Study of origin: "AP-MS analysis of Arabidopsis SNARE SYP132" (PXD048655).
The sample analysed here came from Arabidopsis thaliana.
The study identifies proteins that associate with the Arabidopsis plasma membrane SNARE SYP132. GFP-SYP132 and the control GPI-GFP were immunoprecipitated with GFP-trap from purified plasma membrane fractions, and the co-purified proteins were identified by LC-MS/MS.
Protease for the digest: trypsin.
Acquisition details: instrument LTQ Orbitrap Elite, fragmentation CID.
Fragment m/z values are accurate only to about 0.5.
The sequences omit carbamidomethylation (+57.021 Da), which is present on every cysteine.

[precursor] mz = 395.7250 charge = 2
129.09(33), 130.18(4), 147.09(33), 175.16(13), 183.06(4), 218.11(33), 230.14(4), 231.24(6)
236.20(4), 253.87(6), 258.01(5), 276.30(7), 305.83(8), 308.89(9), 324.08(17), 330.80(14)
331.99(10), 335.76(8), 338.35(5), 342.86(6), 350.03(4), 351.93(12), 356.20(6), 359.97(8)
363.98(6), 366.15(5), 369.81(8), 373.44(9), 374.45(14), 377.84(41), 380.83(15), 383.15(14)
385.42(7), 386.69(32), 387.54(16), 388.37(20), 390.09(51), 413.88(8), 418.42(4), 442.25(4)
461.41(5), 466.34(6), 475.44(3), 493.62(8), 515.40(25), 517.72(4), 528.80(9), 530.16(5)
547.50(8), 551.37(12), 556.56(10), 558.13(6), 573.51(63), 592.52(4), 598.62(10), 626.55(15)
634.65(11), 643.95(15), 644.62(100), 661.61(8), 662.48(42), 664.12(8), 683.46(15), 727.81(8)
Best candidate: RSESLAK (90%)
Theoretical neutral mass: 789.4345 Da; Precursor mass error: +1.2 ppm; Neutral mass: 789.435 Da
Interpreted peaks:
ion	m/z
a1 or y1-H2O	129.09
y1	147.09
y2	218.11
b3-NH3	356.20
parent-H2O^2	386.69
b4-H2O	442.25
y5	547.50
b5	573.51